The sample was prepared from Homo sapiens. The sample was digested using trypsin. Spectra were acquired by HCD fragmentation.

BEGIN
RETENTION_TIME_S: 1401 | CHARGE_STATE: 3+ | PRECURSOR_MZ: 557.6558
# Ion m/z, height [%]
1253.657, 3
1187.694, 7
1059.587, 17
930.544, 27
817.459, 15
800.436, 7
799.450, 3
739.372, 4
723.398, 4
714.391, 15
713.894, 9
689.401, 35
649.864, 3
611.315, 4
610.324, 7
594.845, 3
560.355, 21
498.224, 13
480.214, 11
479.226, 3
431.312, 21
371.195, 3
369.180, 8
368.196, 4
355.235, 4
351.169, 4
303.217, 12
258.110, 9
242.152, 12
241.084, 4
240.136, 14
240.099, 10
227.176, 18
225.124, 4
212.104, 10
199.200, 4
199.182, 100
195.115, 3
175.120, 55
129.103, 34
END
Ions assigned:
ion	m/z
y1 +R	175.120
y2 +K	303.217
y3 +K	431.312
y4 +E	560.355
y5 +E	689.401
y6 +Q	817.459
y7 +L	930.544
y8 +E	1059.587
b2 +LL	227.176
b3 +Q	355.235
y6-H2O	799.450
y6-NH3	800.436
y10-H2O++	649.864
y11-H2O++	713.894
a2	199.182
int(QE-H2O)	240.099
int(LQ)	242.152
int(QE)	258.110
int(LQE)	371.195
y11-H2O++ M+1	714.391
Possible sequences:
  LLQEKELQEEKKR | 99%
Mods: none
Molecular formula: C72H127N21O24
Theoretical neutral mass: 1669.9363 Da
Precursor mass error: +5.6 ppm
Matched intensity: 73%
Bond coverage: 10 of 12